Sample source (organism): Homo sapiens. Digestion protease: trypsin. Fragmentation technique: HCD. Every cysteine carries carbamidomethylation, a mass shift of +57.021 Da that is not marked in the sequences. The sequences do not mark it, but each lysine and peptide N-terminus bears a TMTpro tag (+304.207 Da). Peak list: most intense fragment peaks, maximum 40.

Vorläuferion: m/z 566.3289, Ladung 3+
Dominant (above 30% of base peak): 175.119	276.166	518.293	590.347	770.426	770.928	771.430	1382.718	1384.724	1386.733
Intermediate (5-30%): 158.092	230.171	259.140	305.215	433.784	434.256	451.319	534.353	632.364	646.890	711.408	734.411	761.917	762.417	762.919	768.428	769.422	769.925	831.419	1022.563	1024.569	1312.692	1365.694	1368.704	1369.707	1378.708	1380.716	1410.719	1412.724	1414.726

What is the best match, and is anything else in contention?
EKPTDLETR, high

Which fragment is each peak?
175.119 (y1 +R), 276.166 (y2 +T), 518.293 (y4 +LE), 831.419 (y7 +PTD), 632.364 (y8 2+ +K), 434.256 (b1 +E), 433.784 (b2 2+ +K), 590.347 (b5 2+ +PTD), 646.890 (b6 2+ +L), 711.408 (b7 2+ +E), 158.092 (y1-NH3), 259.140 (y2-NH3), 305.215 (tag ion)